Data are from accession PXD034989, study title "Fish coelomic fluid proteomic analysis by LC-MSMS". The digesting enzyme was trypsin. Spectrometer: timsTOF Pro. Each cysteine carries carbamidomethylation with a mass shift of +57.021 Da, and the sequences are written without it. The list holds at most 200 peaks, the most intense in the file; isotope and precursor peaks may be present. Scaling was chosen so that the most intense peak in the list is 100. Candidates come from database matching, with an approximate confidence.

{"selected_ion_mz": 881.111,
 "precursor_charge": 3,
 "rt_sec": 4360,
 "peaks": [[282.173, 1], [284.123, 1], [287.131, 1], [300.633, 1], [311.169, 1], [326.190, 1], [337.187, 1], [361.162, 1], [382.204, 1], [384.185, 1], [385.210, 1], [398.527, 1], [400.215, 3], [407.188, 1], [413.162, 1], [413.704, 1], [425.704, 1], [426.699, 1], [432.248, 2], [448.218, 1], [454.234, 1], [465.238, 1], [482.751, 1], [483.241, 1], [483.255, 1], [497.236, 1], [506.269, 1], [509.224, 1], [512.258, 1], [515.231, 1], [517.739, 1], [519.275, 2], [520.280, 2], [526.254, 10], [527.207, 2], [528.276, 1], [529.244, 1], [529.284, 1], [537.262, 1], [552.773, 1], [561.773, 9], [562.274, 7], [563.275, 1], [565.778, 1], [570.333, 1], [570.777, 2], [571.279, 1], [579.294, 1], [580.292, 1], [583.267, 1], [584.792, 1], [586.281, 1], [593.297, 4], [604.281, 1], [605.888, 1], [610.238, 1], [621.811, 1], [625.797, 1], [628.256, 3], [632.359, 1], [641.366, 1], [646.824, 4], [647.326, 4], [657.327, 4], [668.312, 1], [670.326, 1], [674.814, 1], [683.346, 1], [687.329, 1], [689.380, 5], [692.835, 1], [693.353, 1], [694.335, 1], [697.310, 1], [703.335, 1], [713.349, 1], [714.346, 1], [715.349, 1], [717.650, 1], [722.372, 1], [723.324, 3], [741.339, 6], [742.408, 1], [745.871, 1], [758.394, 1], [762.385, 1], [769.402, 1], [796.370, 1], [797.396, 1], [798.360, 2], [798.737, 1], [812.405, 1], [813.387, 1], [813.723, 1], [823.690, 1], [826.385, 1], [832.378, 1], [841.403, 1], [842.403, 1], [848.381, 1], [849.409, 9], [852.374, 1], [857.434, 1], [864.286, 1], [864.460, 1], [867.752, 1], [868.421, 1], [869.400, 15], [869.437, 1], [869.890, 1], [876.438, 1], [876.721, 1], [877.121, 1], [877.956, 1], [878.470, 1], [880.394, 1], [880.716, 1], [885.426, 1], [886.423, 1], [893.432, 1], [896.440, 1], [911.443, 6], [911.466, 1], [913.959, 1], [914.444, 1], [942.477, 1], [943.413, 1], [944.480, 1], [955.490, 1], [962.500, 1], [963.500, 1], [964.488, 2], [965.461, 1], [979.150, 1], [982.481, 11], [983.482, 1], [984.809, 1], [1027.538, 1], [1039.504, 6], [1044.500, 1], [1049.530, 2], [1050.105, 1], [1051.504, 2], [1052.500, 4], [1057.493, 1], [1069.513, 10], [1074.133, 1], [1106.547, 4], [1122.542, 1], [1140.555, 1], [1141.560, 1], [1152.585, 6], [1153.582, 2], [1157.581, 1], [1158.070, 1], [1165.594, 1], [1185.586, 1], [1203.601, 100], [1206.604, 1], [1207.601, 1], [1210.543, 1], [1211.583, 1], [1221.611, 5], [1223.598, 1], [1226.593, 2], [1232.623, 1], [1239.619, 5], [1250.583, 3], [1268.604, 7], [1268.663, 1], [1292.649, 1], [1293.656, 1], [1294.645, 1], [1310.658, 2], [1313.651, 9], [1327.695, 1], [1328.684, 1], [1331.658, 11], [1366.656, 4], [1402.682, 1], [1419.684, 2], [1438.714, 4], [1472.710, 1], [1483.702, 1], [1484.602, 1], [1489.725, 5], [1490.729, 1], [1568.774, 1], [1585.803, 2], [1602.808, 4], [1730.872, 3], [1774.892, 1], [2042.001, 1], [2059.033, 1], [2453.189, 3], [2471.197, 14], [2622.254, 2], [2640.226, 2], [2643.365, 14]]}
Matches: {"AVPGEENTLQLSAQPGSLCGLSAVDK": 0.99}
Mods: only the fixed ones
Calculated mass: 2640.3065 Da
Explained intensity: 55%
Measured neutral mass: 2640.311 Da
Explained peaks:
- 432.248: y_4
- 519.275: y_5 +S
- 632.359: y_6 +L
- 689.380: y_7 +G
- 849.409: y_8 +C
- 962.500: y_9 +L
- 1049.530: y_10 +S
- 1106.547: y_11 +G
- 1203.601: y_12 +P
- 1331.658: y_13 +Q
- 1489.725: y_15 +SA
- 1602.808: y_16 +L
- 1730.872: y_17 +Q
- 2059.033: y_20 +NTL
- 2471.197: y_24
- 583.267: b_6
- 697.310: b_7 +N
- 798.360: b_8 +T
- 911.443: b_9 +L
- 1039.504: b_10 +Q
- 1152.585: b_11 +L
- 1239.619: b_12 +S
- 1310.658: b_13 +A
- 1438.714: b_14 +Q
- 832.378: y_8-NH3
- 944.480: y_9-H2O
- 1185.586: y_12-H2O
- 593.297: y_12-H2O²⁺
- 1313.651: y_13-H2O
- 657.327: y_13-H2O²⁺
- 1472.710: y_15-NH3
- 913.959: y_18-NH3²⁺
- 964.488: y_19-NH3²⁺
- 2042.001: y_20-NH3
- 2453.189: y_24-H2O
- 893.432: b_9-H2O
- 1221.611: b_12-H2O
- 1292.649: b_13-H2O
- 1774.892: b_18-H2O
- 284.123: int PGE
- 384.185: int SAQP
- 400.215: int QLSA
- 413.162: int PGEE
- 527.207: int PGEEN
- 628.256: int PGEENT
- 963.500: y_9 isotope
- 1153.582: b_11 isotope
- 1293.656: b_13-H2O isotope
- 1490.729: y_15 isotope